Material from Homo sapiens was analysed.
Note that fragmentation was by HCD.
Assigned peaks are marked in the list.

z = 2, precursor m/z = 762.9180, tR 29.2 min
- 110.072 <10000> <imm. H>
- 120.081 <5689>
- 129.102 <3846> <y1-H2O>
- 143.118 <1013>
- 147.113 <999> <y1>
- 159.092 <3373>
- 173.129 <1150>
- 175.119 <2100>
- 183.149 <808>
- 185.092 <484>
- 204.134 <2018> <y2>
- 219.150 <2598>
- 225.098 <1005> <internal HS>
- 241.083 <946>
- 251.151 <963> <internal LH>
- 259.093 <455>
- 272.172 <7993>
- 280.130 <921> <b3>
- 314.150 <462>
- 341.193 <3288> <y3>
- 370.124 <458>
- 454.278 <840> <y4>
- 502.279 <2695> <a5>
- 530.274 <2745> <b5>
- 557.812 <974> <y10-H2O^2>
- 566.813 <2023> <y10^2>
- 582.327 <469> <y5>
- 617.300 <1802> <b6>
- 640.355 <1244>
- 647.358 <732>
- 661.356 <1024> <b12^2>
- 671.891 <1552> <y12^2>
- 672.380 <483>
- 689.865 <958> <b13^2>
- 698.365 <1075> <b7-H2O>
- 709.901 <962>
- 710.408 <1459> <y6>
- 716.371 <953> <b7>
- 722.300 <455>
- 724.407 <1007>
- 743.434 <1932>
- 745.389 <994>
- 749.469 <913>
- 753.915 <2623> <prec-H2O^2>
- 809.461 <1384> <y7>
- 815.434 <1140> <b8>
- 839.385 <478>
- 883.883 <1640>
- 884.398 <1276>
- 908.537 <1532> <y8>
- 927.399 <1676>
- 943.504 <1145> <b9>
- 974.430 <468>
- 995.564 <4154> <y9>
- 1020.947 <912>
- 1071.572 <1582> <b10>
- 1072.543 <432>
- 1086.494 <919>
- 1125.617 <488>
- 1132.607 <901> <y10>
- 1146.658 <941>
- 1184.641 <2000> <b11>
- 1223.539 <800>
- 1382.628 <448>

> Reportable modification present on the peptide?
Yes. Modification entry: cyclisation to pyroglutamate on the N-terminus.

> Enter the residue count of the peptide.
14 residues.

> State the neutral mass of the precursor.
Applying (m/z − 1.00728) × 2 yields 1523.821 Da.

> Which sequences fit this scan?
(-17.03)-QAPLHSVVQQLHGK - 99%

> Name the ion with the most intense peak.
Assignment for m/z 110.072: imm. H, i.e. the immonium ion of histidine.

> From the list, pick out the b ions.
b3, b5, b6, b7, b8, b9, b10, b11, b12 and b13.